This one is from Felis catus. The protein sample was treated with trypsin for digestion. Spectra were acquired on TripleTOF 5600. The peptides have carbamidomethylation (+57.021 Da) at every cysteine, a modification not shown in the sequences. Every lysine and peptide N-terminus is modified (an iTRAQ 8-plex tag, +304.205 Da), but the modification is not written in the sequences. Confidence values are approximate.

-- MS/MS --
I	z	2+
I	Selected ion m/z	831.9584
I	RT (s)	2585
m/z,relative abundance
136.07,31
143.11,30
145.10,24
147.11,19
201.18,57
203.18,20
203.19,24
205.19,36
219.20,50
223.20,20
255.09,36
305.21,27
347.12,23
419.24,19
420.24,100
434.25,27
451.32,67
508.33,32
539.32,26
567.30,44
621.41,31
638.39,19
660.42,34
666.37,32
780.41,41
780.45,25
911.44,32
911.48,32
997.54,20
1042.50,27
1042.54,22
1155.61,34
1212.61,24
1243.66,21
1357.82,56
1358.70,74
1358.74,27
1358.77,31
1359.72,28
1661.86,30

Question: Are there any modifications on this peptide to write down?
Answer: No modification to report.

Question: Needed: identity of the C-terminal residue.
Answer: The residue is lysine (K).

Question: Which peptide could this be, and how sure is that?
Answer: DFVNMMLGK
ID confidence: 0.99

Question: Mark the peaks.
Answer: 420.24 (b_1+); 451.32 (y_1+); 508.33 (y_2+); 539.32 (a_2+); 567.30 (b_2+); 621.41 (y_3+); 638.39 (a_3+); 666.37 (b_3+); 780.41 (b_4+); 911.44 (b_5+); 997.54 (y_6+); 1042.50 (b_6+); 1212.61 (b_8+); 1243.66 (y_8+)